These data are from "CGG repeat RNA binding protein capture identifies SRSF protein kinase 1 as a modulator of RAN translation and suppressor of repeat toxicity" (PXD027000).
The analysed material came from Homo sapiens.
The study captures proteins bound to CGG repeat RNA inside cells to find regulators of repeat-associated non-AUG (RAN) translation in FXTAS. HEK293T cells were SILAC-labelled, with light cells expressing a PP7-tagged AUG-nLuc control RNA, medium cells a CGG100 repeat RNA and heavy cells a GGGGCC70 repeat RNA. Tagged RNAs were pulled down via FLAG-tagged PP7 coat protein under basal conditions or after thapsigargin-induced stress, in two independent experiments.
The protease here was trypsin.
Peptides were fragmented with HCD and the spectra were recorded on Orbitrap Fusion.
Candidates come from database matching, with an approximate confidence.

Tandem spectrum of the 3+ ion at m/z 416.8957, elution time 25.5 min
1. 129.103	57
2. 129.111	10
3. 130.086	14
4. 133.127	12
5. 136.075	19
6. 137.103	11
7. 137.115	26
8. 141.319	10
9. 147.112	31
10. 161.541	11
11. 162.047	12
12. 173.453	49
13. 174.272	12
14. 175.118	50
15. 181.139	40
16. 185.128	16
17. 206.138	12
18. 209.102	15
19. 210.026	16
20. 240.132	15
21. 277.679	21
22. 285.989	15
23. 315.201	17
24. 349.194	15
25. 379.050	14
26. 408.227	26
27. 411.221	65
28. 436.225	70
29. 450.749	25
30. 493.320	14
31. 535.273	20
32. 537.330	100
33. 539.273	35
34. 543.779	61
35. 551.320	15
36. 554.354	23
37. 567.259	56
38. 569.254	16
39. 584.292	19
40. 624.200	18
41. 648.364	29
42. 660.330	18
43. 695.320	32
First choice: R(+6)GESMQPNR(+6)R(+6)
Conf.: 99%
Alternative assignments: none
Formula: C29[13C]18H83N21O16S; Calculated mass: 1247.6651 Da; Explained intensity: 51%; Protein: Eukaryotic translation initiation factor 3 subunit G (EIF3G, O75821); Residues: 225-234; Species: Homo sapiens; Stretches of unproven order: G2-E3, P7-R9
Fragment matches: y1 +R(+6) at 181.139, y4 +PNR(+6) at 554.354, y4^2 at 277.679, y7^2 +SMQ at 450.749, y9^2 +GE at 543.779, b3 +R(+6)GE at 349.194, b4 +S at 436.225, b5 +M at 567.259, b6 +Q at 695.320, y4-NH3 at 537.330, y9-NH3^2 at 535.273, a4 at 408.227, a5 at 539.273, parent-NH3^3 at 411.221